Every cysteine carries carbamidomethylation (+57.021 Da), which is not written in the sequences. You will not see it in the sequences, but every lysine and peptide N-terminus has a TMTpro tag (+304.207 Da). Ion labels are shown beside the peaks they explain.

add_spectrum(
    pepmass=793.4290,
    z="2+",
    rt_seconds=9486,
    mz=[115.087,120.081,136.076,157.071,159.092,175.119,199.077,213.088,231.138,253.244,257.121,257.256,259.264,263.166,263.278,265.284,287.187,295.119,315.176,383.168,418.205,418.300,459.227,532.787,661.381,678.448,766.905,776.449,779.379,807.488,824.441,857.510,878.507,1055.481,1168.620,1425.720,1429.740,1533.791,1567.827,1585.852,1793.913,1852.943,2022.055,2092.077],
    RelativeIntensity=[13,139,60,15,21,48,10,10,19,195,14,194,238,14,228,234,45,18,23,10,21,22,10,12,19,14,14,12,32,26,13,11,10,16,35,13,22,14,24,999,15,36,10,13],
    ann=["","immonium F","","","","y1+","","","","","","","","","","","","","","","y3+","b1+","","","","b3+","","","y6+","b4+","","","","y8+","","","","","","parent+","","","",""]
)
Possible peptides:
- LLFEVFDENR | probable, 90%
Mods: only the fixed ones
Molecular formula: C67[13C]7H113N15[15N]2O21
Calculated mass: 1584.8472 Da
Bond coverage: 6 of 9
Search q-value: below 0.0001
Neutral mass: 1584.843 Da
Order not fixed by the main ion series: V5-D7, E8-N9

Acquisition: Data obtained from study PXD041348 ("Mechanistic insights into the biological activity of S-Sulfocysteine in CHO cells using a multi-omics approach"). The analysed material came from Cricetulus griseus. Experimental condition: run type: fraction series; strain: CHO-K1 GS; material: cells; extract: tryptic peptides, high pH reversed-phase fraction; fraction: fraction 3. The proteins underwent trypsin digestion. Acquired on timsTOF Pro.